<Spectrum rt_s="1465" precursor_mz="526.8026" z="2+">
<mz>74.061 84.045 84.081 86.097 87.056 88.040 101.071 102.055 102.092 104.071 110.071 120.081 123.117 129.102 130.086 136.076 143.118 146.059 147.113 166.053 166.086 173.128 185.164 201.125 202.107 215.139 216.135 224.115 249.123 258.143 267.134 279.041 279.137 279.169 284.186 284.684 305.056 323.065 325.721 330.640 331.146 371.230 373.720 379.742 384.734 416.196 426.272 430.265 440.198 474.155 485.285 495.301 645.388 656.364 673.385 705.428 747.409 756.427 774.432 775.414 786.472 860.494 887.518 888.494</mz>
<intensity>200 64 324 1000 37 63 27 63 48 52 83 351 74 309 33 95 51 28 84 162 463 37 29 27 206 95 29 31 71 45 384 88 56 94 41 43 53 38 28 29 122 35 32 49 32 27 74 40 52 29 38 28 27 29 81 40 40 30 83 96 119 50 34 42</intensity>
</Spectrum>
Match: KSKSIEITF
Posterior probability: 80%
Not ruled out: KEVKTSLTF (confidence 20%)
The evidence is split between these peptides.
Neutral mass: 1051.591 Da
Fragment ions, assuming the first:
  74.061 imm T
  84.045 imm E-18
  84.081 imm K-17
  86.097 imm L/I
  102.055 imm E
  120.081 imm F
  166.086 y1
  173.128 internal SI-28
  201.125 internal SI
  215.139 internal IT
  216.135 b2
  249.123 y2-18
  267.134 y2
  384.734 b7-18^2+
  645.388 a6
  656.364 b6-17
  673.385 b6
  786.472 b7
  887.518 b8

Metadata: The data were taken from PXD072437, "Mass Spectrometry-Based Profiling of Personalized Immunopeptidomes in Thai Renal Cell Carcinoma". The sample originates from Homo sapiens. Sample details: material: kidney tumour tissue; clinical group: renal cell carcinoma; extract: HLA class I immunopeptides (W6/32 immunoprecipitation); fraction: 4. The peptides were not produced by a protease digestion step. Analysis was carried out on Q Exactive HF.